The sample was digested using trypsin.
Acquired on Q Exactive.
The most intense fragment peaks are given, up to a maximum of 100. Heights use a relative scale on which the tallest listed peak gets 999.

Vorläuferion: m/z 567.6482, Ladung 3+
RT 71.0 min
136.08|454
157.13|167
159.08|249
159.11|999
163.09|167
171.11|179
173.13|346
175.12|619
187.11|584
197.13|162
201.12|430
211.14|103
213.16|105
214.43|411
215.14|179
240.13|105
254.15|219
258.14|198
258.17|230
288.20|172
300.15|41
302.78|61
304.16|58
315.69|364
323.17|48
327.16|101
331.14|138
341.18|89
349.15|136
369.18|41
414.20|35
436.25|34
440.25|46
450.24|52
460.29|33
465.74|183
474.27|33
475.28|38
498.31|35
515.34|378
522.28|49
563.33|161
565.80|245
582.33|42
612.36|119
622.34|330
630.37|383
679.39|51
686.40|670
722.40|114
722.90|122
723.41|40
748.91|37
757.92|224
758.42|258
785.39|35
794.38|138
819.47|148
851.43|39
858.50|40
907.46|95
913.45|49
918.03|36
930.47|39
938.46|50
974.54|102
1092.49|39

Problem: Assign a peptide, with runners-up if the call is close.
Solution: SVASLLSLGAGN[Deamidated]N[Deamidated]ARLR
Confidence in the match: 0.99

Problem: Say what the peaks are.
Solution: 159.08 (internal AS); 159.11 (a2+); 171.11 (internal VA); 173.13 (internal SL-CO); 175.12 (y1+); 187.11 (b2+); 201.12 (internal SL); 240.13 (b3-H2O+); 258.14 (b3+); 258.17 (y4++); 288.20 (y2+); 315.69 (y5++); 327.16 (b4-H2O+); 440.25 (b5-H2O+); 465.74 (y9++); 498.31 (y4-NH3+); 515.34 (y4+); 522.28 (y10++); 565.80 (y11++); 622.34 (y12++); 630.37 (y5+); 722.40 (y14++); 722.90 (y14++ isotope); 748.91 (y15-H2O++); 757.92 (y15++); 758.42 (y15++ isotope); 785.39 (y7-NH3+); 913.45 (y9-NH3+); 930.47 (y9+)